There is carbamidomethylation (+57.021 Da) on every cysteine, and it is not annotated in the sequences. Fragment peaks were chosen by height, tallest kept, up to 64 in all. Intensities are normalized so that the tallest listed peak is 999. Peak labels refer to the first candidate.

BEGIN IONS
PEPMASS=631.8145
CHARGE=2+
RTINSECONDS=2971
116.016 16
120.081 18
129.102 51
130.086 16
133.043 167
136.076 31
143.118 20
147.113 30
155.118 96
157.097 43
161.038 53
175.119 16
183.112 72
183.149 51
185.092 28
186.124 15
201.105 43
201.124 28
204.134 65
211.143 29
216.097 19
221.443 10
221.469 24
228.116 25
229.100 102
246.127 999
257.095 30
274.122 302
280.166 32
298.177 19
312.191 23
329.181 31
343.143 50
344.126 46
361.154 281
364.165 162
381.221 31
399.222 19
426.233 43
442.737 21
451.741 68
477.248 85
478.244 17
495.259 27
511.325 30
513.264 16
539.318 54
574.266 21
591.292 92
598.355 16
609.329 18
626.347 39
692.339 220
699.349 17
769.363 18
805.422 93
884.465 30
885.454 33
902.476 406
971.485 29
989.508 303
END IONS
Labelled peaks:
y1-H2O	129.102
y1-NH3	130.086
a1	133.043
y1	147.113
internal SP-CO	157.097
internal LS-H2O	183.112
internal PL-CO	183.149
internal SP	185.092
y2-H2O	186.124
internal LS	201.124
y2	204.134
internal PL	211.143
internal TN	216.097
a2	246.127
b2	274.122
internal LSP-H2O	280.166
internal LSP	298.177
internal PLT	312.191
internal LTN	329.181
b3-H2O	343.143
b3	361.154
y3	364.165
internal SPLT	399.222
internal PLTN	426.233
y8-H2O(2+)	442.737
y8(2+)	451.741
y4	477.248
y9(2+)	495.259
internal PLTNL	539.318
y5-NH3	574.266
y5	591.292
y6	692.339
internal PLTNLC	699.349
y7	805.422
y8-H2O	884.465
y8-NH3	885.454
y8	902.476
y9	989.508
Sequences that fit: {"CLSPLTNLCGK": 0.99}
PTMs: only the fixed ones; Elemental formula: C52H91N15O17S2; Calculated mass: 1261.6159 Da; Precursor error: -1.1 ppm; Measured neutral mass: 1261.614 Da; Order taken from the database: C1-L2

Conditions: Species of origin: Homo sapiens. Conditions of this sample: material: liver tissue; method: LC-MS/MS, Q Exactive HF. Fragment ions were generated by HCD.